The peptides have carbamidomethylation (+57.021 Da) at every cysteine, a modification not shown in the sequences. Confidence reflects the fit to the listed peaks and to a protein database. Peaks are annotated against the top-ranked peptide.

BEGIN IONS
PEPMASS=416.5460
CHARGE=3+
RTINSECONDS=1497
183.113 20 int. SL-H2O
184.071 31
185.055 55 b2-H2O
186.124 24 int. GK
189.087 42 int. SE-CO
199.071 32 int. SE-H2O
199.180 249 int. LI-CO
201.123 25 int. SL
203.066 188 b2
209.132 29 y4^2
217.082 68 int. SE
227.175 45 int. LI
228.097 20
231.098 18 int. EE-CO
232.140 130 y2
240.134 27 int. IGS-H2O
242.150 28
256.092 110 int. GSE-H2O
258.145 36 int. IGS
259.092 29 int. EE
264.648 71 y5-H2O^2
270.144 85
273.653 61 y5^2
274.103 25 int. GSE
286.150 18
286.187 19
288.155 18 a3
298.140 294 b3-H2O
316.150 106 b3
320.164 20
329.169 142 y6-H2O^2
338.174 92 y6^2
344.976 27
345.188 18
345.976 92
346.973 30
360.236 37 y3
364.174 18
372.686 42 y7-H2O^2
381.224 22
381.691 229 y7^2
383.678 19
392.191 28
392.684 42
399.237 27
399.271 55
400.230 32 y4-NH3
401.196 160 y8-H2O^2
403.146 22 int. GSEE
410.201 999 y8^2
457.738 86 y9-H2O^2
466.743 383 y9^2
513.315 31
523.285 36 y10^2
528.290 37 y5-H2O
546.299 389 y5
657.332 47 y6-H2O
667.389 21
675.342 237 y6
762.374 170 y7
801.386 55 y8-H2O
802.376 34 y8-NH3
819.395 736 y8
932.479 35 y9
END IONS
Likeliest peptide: DSLIGSEEGKGR - 99%
Modified residues: none | Theoretical neutral mass: 1246.6153 Da | Mass error: +0.7 ppm | Intensity explained: 90% | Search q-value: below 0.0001 | Protein: Uncharacterized protein (CTHT_0055120, G0SBX3) | Location: 497-508 | Species: Chaetomium thermophilum | Measured neutral mass: 1246.616 Da | Stretches of unproven order: D1-S2, G11-R12

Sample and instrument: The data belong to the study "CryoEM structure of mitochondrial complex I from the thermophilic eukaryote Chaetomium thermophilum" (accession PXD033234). Origin (species): Thermochaetoides thermophila. Experimental condition: material: purified mitochondrial complex I. The proteins had been digested by trypsin. Tandem mass spectra were obtained on Orbitrap Fusion Lumos by means of HCD fragmentation.